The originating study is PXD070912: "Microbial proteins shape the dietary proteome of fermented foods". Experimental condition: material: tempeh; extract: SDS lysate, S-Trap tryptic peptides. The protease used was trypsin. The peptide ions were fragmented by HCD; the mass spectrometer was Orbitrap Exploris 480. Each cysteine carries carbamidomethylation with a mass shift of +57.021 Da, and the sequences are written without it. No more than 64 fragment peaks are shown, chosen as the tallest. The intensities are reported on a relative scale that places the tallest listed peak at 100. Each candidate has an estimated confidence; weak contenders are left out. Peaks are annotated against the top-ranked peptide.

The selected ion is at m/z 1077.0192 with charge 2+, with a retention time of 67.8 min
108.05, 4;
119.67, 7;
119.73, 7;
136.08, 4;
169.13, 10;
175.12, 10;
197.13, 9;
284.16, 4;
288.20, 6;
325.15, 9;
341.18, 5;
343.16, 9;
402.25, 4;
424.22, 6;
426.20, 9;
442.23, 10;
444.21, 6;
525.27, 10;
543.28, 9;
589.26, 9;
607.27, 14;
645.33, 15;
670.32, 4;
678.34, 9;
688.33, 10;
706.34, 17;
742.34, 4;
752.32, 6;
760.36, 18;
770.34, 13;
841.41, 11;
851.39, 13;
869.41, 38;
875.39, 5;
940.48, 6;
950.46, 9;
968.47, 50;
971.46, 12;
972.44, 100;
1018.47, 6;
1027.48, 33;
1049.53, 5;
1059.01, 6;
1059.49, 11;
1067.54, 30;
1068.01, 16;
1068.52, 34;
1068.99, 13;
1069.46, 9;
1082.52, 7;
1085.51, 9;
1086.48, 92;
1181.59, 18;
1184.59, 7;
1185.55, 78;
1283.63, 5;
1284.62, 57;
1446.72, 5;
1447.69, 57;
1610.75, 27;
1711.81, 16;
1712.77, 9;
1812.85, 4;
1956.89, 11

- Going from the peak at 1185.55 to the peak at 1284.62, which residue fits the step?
  They sit 99.07 apart, and that matches valine (V) (residue mass 99.07).

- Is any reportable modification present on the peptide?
  Yes, record deamidation on N14.

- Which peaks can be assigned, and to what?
  136.08 -> immonium Y | 169.13 -> a2 | 175.12 -> y1 | 197.13 -> b2 | 284.16 -> b3 | 288.20 -> y2 | 341.18 -> b4 | 343.16 -> internal-PSGT | 402.25 -> y3 | 424.22 -> b5-H2O | 426.20 -> internal-VNPD | 442.23 -> b5 | 444.21 -> internal-PSGTT | 525.27 -> b6-H2O | 543.28 -> b6 | 607.27 -> internal-PSGTTY | 645.33 -> y5 | 678.34 -> a7 | 688.33 -> b7-H2O | 706.34 -> b7 | 742.34 -> y6-H2O | 760.36 -> y6 | 841.41 -> a8 | 851.39 -> b8-H2O | 869.41 -> b8 | 875.39 -> y7 | 940.48 -> a9 | 950.46 -> b9-H2O | 968.47 -> b9 | 972.44 -> y8 | 1018.47 -> y18-H2O^2+ | 1027.48 -> y18^2+ | 1049.53 -> b10-H2O | 1067.54 -> b10 | 1068.01 -> precursor-H2O^2+ | 1068.52 -> precursor-H2O^2+ iso1 | 1069.46 -> y9-NH3 | 1086.48 -> y9 | 1181.59 -> b11 | 1185.55 -> y10 | 1284.62 -> y11 | 1447.69 -> y12 | 1610.75 -> y13 | 1711.81 -> y14 | 1812.85 -> y15 | 1956.89 -> y17

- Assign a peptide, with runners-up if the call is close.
  VPSGTTYYVVNPDN[Deamidated]NENLR (very strong)